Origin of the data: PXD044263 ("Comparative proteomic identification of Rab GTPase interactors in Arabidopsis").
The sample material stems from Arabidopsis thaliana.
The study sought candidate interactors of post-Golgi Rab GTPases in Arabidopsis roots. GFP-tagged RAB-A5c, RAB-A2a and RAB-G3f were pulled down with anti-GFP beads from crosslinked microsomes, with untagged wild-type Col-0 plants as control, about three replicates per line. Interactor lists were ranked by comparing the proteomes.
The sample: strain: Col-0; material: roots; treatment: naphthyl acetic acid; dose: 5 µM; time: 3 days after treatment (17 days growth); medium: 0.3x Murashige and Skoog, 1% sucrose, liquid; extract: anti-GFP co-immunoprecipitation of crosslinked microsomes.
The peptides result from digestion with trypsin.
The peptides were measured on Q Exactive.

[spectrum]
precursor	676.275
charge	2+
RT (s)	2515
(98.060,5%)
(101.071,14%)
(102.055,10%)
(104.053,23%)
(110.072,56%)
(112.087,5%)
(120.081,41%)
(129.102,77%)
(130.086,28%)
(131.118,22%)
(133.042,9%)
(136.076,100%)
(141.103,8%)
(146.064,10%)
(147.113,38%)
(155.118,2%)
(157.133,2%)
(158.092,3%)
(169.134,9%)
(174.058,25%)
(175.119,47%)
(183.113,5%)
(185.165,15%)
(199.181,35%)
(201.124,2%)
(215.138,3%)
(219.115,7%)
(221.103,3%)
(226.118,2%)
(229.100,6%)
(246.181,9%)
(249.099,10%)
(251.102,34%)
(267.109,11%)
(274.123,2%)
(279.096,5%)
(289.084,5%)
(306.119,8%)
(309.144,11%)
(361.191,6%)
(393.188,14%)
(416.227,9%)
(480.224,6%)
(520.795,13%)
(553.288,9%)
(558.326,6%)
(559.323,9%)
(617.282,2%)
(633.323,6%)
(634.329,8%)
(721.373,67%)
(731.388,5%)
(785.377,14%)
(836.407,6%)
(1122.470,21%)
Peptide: (ac)-MDYDPAHAM(ox)SR
Assignment confidence: fairly confident
Lower-ranked matches: none in contention
Modified residues: acetylation on the N-terminus and oxidation on M9 | Chemical formula: C55H82N16O20S2 | Measured neutral mass: 1350.535 Da | Order not fixed by the main ion series: Y3-D4, P5-A6, A8-S10
What each peak is: 136.076 [Y immonium], 721.373 [y7-CH4SO], 110.072 [H immonium], 175.119 [y1], 174.058 [b1], 104.053 [M immonium], 393.188 [y7++], 785.377 [y7], 309.144 [y5++], 146.064 [a1], 553.288 [y5-CH4SO], 416.227 [y4-CH4SO], 361.191 [y7-CH4SO++], 480.224 [y4], 836.407 [y8-CH4SO], 112.087 [R-NH3 immonium], 289.084 [b2], 158.092 [y1-NH3], 617.282 [y5]